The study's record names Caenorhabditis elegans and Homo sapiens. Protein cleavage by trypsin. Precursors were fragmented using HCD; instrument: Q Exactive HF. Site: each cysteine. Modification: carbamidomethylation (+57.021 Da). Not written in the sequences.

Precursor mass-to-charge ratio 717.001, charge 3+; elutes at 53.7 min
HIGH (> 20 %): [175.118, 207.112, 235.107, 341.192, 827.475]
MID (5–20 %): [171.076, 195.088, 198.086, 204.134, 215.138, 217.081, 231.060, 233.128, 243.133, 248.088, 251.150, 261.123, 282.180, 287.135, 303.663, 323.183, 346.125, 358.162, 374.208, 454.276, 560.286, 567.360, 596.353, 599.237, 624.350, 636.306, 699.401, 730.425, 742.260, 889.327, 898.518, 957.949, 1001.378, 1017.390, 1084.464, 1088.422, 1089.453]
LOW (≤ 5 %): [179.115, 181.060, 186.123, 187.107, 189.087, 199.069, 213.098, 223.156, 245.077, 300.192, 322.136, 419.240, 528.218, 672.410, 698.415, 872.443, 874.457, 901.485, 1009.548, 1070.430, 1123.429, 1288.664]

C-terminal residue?
That is lysine (K).

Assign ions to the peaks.
204.134 -> y_2 +GK, 341.192 -> y_3 +H, 454.276 -> y_4 +L, 567.360 -> y_5 +L, 730.425 -> y_6 +Y, 827.475 -> y_7 +P, 898.518 -> y_8 +A, 1288.664 -> y_11 +DFQ, 957.949 -> y_16^2, 235.107 -> b_2 +AY, 322.136 -> b_3 +S, 1123.429 -> b_9, 186.123 -> y_2-18, 187.107 -> y_2-17, 323.183 -> y_3-18, 1009.548 -> y_9-17, 207.112 -> a_2, 195.088 -> internal HG, 223.156 -> internal LH-28, 233.128 -> internal PY-28, 251.150 -> internal LH, 261.123 -> internal PY, 374.208 -> internal PYL, 528.218 -> internal QHDF, 624.350 -> internal PYLLH

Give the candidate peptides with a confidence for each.
AYSNCQHDFQAPYLLHGK
Confidence: firm, 99%

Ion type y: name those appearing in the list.
y2, y3, y4, y5, y6, y7, y8, y11 and y16.

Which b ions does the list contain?
b2, b3 and b9.

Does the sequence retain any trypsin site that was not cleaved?
None were missed.